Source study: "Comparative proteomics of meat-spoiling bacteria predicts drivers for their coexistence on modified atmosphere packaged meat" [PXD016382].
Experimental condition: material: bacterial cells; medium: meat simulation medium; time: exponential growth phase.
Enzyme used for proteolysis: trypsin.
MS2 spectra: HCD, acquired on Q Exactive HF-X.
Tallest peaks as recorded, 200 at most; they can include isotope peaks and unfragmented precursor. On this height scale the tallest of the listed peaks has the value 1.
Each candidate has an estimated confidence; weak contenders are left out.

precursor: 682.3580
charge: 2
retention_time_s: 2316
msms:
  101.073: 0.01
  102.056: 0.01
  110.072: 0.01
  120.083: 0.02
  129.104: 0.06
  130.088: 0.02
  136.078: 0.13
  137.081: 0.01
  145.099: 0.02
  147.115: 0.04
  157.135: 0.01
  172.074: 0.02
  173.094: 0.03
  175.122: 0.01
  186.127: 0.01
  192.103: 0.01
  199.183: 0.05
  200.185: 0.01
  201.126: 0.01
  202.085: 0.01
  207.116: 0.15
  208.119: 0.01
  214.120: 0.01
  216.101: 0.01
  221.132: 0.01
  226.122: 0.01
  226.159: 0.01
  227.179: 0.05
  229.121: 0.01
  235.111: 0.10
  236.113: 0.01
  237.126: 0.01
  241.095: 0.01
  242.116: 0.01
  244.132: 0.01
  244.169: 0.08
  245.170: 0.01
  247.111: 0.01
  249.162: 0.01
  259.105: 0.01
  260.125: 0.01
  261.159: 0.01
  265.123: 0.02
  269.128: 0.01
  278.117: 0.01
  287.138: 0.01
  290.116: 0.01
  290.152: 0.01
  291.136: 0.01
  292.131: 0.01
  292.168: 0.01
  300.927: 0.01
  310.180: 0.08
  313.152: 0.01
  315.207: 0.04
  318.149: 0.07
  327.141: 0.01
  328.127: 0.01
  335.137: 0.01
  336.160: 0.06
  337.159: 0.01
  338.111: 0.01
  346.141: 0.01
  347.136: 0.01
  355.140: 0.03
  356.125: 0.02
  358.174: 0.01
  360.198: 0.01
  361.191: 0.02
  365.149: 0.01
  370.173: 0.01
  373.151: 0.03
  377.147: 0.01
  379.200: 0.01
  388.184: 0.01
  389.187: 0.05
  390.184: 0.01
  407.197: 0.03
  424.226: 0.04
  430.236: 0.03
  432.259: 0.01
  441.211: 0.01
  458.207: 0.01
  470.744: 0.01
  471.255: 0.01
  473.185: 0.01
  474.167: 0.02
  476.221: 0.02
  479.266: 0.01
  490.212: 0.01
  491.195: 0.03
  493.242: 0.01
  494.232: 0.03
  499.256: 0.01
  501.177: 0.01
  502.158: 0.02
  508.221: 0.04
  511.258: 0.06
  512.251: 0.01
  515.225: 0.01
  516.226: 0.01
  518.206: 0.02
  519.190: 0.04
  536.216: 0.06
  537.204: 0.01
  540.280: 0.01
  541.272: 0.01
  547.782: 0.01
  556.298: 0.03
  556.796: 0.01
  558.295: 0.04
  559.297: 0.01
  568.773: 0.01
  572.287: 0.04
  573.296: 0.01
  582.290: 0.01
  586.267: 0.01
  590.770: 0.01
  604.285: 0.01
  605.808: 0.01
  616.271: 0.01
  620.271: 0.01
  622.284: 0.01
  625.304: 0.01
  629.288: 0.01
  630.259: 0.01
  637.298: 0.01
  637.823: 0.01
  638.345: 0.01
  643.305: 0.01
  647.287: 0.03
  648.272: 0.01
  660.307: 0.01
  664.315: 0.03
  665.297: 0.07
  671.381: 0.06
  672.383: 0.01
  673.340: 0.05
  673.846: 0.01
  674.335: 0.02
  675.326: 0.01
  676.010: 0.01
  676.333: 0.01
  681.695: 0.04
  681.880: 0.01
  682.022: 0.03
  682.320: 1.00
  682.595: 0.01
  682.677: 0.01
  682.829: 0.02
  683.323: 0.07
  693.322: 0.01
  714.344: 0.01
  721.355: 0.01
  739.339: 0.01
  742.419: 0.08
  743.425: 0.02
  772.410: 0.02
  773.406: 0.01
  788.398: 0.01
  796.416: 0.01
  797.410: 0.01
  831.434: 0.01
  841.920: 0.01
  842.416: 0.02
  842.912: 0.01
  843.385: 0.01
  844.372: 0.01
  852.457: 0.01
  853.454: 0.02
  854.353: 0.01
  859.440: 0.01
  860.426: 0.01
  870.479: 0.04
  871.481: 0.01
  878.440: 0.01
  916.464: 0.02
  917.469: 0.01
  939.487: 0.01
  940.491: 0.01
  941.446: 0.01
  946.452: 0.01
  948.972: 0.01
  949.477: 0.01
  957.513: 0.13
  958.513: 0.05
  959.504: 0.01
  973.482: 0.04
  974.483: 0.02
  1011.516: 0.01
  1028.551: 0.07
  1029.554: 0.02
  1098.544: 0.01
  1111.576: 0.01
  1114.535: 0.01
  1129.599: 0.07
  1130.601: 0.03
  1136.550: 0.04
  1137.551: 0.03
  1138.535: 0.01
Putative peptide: AYTASQALQDAPK, very high
Modifications: none
Elemental formula: C59H94N16O21
Intensity explained: 38%
Bonds covered: 11 of 12
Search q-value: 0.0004
Termini: one end was not made by the enzyme
Order taken from the database: A1-Y2
Ion assignments:
imm Q	101.073
y1-H2O	129.104
y1-NH3	130.088
imm Y	136.078
imm Y iso1	137.081
TA-CO internal	145.099
y1	147.115
TA internal	173.094
a2	207.116
a2 iso1	208.119
SQ internal	216.101
y2-H2O	226.159
b2	235.111
b2 iso1	236.113
YT-CO internal	237.126
y2	244.169
y2 iso1	245.170
YT-H2O internal	247.111
YT internal	265.123
ASQ-H2O internal	269.128
ASQ internal	287.138
y3	315.207
b3-H2O	318.149
b3	336.160
a4	379.200
b4-H2O	389.187
b4	407.197
y4	430.236
y9-NH3^2	470.744
b5-H2O	476.221
b5	494.232
y5-H2O	540.280
y5-NH3	541.272
y11-H2O^2	556.298
y11-H2O^2 iso1	556.796
y5	558.295
y5 iso1	559.297
b6-H2O	604.285
y6	671.381
y6 iso1	672.383
y7	742.419
y7 iso1	743.425
b8-H2O	788.398
y8-NH3	853.454
y8	870.479
y8 iso1	871.481
b9-H2O	916.464
b9-H2O iso1	917.469
y9-NH3	940.491
y9	957.513
y9 iso1	958.513
y10-NH3	1011.516
y10	1028.551
y10 iso1	1029.554
y11	1129.599
y11 iso1	1130.601